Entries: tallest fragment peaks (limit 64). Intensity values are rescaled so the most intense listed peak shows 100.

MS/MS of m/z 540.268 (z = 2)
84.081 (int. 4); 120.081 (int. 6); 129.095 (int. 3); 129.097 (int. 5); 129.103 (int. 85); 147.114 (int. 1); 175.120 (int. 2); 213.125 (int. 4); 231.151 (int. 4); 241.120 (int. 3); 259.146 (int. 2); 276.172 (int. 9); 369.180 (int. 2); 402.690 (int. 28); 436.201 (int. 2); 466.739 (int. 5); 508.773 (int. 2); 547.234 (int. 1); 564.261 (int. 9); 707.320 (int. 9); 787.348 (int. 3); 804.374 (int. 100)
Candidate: FKPE(me)QC(cam)TR (90%)
Mods: methylation on E4 and carbamidomethylation on C6
Chemical formula: C46H74N14O14S
Matched intensity: 66%
Cleavages seen: 7 of 7
Observed mass: 1078.521 Da
Ion assignments: 84.081 = imm K-NH3, 120.081 = imm F, 175.120 = y1, 213.125 = int PE(me)-CO, 241.120 = int PE(me), 259.146 = b2-NH3, 276.172 = b2, 369.180 = int PE(me)Q, 402.690 = b6^2, 436.201 = y3, 466.739 = y7^2, 547.234 = y4-NH3, 564.261 = y4, 707.320 = y5, 787.348 = b6-NH3, 804.374 = b6

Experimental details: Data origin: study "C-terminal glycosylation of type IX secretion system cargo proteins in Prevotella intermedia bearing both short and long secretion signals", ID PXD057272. Source organism: Prevotella intermedia ATCC 25611 = DSM 20706. Experimental condition: strain: ATCC 25611; medium: brain-heart infusion and tryptic soy broth with hemin, vitamin K and cysteine; time: 24 h growth. The digesting enzyme was trypsin. Acquired on Orbitrap Fusion Lumos.